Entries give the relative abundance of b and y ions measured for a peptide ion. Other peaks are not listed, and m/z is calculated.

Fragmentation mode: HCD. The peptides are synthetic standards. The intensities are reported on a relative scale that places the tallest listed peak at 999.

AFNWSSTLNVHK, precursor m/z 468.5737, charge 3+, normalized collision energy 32
147.113;212[y1] 192.124;156[y3²⁺] 219.113;428[b2] 284.172;565[y2] 305.687;48[y5²⁺] 333.156;113[b3] 356.211;47[y6²⁺] 383.240;171[y3] 399.727;87[y7²⁺] 443.243;134[y8²⁺]
497.283;416[y4] 536.283;156[y9²⁺] 593.304;123[y10²⁺] 610.367;400[y5] 666.838;22[y11²⁺] 711.415;325[y6] 798.447;538[y7] 885.479;999[y8] 1071.558;79[y9]

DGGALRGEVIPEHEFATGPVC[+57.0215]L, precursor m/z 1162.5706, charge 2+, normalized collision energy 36
132.102;7[y1] 230.077;50[b3] 292.133;746[y2] 301.114;74[b4] 391.201;27[y3] 488.254;350[y4] 545.275;290[y5] 570.299;96[b6] 627.321;27[b7] 646.323;174[y6]
666.339;288[b13²⁺] 717.360;139[y7] 730.860;719[b14²⁺] 756.363;207[b8] 804.394;337[b15²⁺] 839.913;247[b16²⁺] 855.432;286[b9] 864.428;44[y8] 890.437;62[b17²⁺] 918.947;123[b18²⁺]
967.474;63[b19²⁺] 968.516;999[b10] 993.471;14[y9] 1017.008;95[b20²⁺] 1105.057;26[y21²⁺] 1194.611;262[b12] 1259.573;10[y11] 1331.670;71[b13] 1356.625;96[y12] 1460.713;41[b14]
1469.709;11[y13]

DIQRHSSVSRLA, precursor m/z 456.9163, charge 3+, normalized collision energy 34
203.139;21[y2] 229.118;57[b2] 257.143;6[b4²⁺] 273.174;13[y5²⁺] 325.672;157[b5²⁺] 357.177;11[b3] 359.240;17[y3] 369.188;122[b6²⁺] 412.704;42[b7²⁺] 428.735;45[y8²⁺]
446.272;292[y4] 462.238;23[b8²⁺] 506.786;162[y9²⁺] 513.278;128[b4] 545.341;211[y5] 570.815;999[y10²⁺] 583.805;6[b10²⁺] 627.357;30[y11²⁺] 632.373;358[y6] 650.337;89[b5]
719.405;236[y7] 737.369;5[b6] 824.401;8[b7] 856.464;49[y8]

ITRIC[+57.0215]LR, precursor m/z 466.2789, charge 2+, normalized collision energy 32
175.119;999[y1] 215.139;195[b2] 288.203;92[y2] 322.681;105[b5²⁺] 359.213;251[y5²⁺] 371.240;236[b3] 409.737;304[y6²⁺] 448.234;347[y3] 484.324;65[b4] 561.318;764[y4]
644.355;434[b5] 717.419;27[y5] 757.439;448[b6] 818.466;37[y6]

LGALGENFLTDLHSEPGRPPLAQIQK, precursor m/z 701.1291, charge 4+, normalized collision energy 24
147.113;44[y1] 171.113;183[b2] 242.150;480[b3] 275.171;14[y2] 355.234;158[b4] 412.255;32[b5] 519.955;27[y14³⁺] 541.298;51[b6] 557.649;149[y15³⁺] 595.992;30[y16³⁺]
602.862;77[y11²⁺] 629.674;49[y17³⁺] 655.341;32[b7] 667.369;112[y18³⁺] 667.383;112[y12²⁺] 691.359;23[b13²⁺] 710.899;87[y13²⁺] 716.392;80[y19³⁺] 754.406;217[y20³⁺] 779.428;62[y14²⁺]
797.420;141[y21³⁺] 799.396;22[b15²⁺] 802.409;23[b8] 816.427;999[y22³⁺] 854.122;269[y23³⁺] 877.801;65[y24³⁺] 893.484;35[y16²⁺] 896.808;179[y25³⁺] 944.008;48[y17²⁺] 1000.550;28[y18²⁺]

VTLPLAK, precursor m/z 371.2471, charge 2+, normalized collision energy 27
147.113;43[y1] 201.123;267[b2] 214.647;37[y4²⁺] 218.150;196[y2] 271.189;32[y5²⁺] 321.713;3[y6²⁺] 331.234;64[y3] 428.287;999[y4] 541.371;648[y5] 642.419;752[y6]

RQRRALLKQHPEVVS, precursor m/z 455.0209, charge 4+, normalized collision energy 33
106.050;236[y1] 205.118;35[y2] 299.188;10[b4²⁺] 429.934;150[b10³⁺] 441.268;10[b3] 462.285;45[b11³⁺] 505.299;584[b12³⁺] 538.322;999[b13³⁺] 571.345;145[b14³⁺] 575.868;29[b9²⁺]
644.397;163[b10²⁺] 757.445;12[b12²⁺] 806.979;11[b13²⁺]

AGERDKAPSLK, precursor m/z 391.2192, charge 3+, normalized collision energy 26
129.066;79[b2] 147.113;235[y1] 222.644;492[y4²⁺] 258.108;15[b3] 258.163;107[y5²⁺] 260.197;118[y2] 265.122;10[b5²⁺] 322.211;55[y6²⁺] 329.169;159[b6²⁺] 347.229;173[y3]
364.688;865[b7²⁺] 379.724;6[y7²⁺] 413.214;37[b8²⁺] 414.210;24[b4] 444.282;924[y4] 456.730;134[b9²⁺] 457.775;75[y8²⁺] 513.272;198[b10²⁺] 515.319;195[y5] 522.296;170[y9²⁺]
529.237;158[b5] 550.807;999[y10²⁺] 643.414;15[y6] 657.331;347[b6] 728.369;192[b7] 912.453;4[b9]

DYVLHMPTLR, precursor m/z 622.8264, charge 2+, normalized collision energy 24
175.119;117[y1] 279.098;560[b2] 288.203;22[y2] 377.705;502[y6²⁺] 378.166;674[b3] 434.247;470[y7²⁺] 483.781;478[y8²⁺] 486.303;611[y4] 491.250;146[b4] 565.313;416[y9²⁺]
617.344;597[y5] 628.309;340[b5] 754.403;999[y6] 759.349;351[b6] 867.487;506[y7] 966.555;131[y8] 1070.534;39[b9]

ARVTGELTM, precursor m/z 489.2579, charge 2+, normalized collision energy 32
150.058;640[y1] 228.146;25[b2] 251.106;432[y2] 307.666;22[b6²⁺] 414.732;81[b8²⁺] 428.262;42[b4] 485.283;49[b5] 614.326;999[b6] 727.410;549[b7] 828.457;223[b8]

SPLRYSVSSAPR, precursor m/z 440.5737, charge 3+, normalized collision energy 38
136.589;16[y2²⁺] 172.108;8[y3²⁺] 175.119;290[y1] 185.092;88[b2] 215.624;6[y4²⁺] 227.642;44[b4²⁺] 259.140;10[y5²⁺] 272.172;337[y2] 298.176;20[b3] 309.174;141[b5²⁺]
343.209;244[y3] 352.690;33[b6²⁺] 402.224;17[b7²⁺] 430.241;547[y4] 445.740;2[b8²⁺] 454.277;160[b4] 511.773;83[y9²⁺] 517.273;999[y5] 568.315;334[y10²⁺] 616.341;96[y6]
616.841;132[y11²⁺] 617.341;274[b5] 703.373;53[y7] 704.373;206[b6] 803.441;33[b7] 866.437;60[y8] 890.473;10[b8] 977.505;3[b9]

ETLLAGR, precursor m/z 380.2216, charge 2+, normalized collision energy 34
175.119;204[y1] 208.634;16[y4²⁺] 231.098;54[b2] 232.140;273[y2] 265.176;3[y5²⁺] 303.178;999[y3] 344.182;7[b3] 416.262;853[y4] 529.346;390[y5] 630.393;44[y6]